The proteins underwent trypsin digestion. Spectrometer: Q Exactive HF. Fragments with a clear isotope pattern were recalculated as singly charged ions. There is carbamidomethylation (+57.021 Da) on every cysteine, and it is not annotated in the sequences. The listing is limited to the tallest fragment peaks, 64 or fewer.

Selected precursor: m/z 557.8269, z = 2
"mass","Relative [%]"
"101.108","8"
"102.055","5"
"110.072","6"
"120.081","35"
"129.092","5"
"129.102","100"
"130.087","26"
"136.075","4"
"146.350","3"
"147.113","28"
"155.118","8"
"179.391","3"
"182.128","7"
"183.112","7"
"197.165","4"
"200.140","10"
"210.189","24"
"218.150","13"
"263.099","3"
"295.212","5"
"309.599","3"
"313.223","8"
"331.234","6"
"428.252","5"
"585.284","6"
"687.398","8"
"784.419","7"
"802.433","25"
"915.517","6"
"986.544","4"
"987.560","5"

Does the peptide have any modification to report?
Yes. Present: deamidation on N4.

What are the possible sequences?
KAIN(deam)GGLELAK (99%)

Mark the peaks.
- 147.113: y1
- 218.150: y2
- 331.234: y3
- 687.398: y7
- 802.433: y8
- 915.517: y9
- 986.544: y10
- 200.140: b2
- 313.223: b3
- 428.252: b4
- 784.419: b8
- 129.102: y1-H2O
- 130.087: y1-NH3
- 182.128: b2-H2O
- 183.112: b2-NH3
- 295.212: b3-H2O
- 101.108: a1
- 102.055: immonium E

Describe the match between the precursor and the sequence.
Theory gives m/z 557.8270; the error is then -0.1 ppm.

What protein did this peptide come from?
Universal stress protein (H16_A2220, Q0K9K4), residues 17 to 27.